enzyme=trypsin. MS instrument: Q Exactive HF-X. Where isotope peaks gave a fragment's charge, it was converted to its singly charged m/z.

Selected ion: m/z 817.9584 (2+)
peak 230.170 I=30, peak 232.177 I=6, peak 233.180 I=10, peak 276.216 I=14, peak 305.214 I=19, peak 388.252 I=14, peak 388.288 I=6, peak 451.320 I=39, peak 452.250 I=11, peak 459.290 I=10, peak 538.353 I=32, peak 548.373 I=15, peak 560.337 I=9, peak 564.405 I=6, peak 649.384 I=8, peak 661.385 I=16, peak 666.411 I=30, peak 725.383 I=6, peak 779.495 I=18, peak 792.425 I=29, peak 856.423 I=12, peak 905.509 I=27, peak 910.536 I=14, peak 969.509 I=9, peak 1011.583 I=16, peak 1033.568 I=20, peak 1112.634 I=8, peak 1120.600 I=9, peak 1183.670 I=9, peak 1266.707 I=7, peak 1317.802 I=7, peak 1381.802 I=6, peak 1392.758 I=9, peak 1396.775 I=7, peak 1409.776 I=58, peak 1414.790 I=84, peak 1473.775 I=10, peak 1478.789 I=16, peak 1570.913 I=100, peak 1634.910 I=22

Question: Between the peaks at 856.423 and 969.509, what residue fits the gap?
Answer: The difference is 113.086, which corresponds to leucine or isoleucine (L/I), residue mass 113.084.

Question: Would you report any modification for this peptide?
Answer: Yes. On the peptide: a TMTpro tag on the N-terminus, oxidation on M1 and a TMTpro tag on K9.

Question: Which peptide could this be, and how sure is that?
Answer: [+304.2071]-M[+15.9949]ATTMIQSK[+304.2071]
Estimated confidence: 99%

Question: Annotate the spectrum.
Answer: {"y1": 451.320, "y2": 538.353, "y3": 666.411, "y4": 779.495, "y5": 910.536, "y6": 1011.583, "y7": 1112.634, "y8": 1183.670, "b1": 452.250, "b4": 725.383, "b5": 856.423, "b6": 969.509, "y3-17": 649.384, "b2-64": 459.290, "b3-64": 560.337, "b4-64": 661.385, "b5-64": 792.425, "b6-64": 905.509, "b7-64": 1033.568, "b8-64": 1120.600, "p": 1634.910, "cleaved tag": 305.214}

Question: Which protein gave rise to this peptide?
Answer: Inter-alpha-trypsin inhibitor heavy chain H2 (ITIH2, P19823), residues 85 to 93.

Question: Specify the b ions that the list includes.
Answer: b1, b4, b5 and b6.